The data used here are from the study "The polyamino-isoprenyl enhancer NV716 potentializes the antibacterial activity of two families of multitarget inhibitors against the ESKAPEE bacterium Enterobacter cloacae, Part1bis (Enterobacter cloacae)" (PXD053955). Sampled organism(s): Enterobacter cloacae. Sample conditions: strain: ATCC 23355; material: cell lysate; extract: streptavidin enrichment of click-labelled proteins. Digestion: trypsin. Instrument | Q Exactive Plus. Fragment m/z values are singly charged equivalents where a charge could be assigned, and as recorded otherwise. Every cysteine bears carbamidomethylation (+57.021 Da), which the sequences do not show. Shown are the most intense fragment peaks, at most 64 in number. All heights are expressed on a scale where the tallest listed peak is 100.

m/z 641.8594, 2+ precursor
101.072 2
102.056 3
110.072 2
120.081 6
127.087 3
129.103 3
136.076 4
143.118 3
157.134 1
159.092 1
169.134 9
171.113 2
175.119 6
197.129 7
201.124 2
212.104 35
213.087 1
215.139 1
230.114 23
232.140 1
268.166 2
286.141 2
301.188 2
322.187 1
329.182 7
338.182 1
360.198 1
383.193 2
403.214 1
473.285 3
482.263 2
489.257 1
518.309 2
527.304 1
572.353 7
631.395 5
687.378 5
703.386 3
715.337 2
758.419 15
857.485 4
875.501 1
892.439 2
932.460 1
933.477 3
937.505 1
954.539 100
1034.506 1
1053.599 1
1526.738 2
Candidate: [Carbamyl]-SVVPVADVLQGR 0.85
Precursor error: +0.1 ppm
Share of listed intensity explained: 82%
Taxon: Enterobacter cloacae
Observed mass: 1281.704 Da
Fragment matches: 175.12 = y1 +R | 232.14 = y2 +G | 360.20 = y3 +Q | 473.29 = y4 +L | 572.35 = y5 +V | 687.38 = y6 +D | 758.42 = y7 +A | 857.49 = y8 +V | 954.54 = y9 +P | 1053.60 = y10 +V | 527.30 = y10^2+ | 230.11 = b2 +[Carbamyl]-SV | 329.18 = b3 +V | 937.51 = y9-17 | 212.10 = b2-18 | 301.19 = a3 | 143.12 = internal VA-28 | 169.13 = internal VP-28 | 171.11 = internal VA | 197.13 = internal VP | 268.17 = internal PVA | 286.14 = internal VAD | 383.19 = internal PVAD | 482.26 = internal PVADV | 101.07 = imm. Q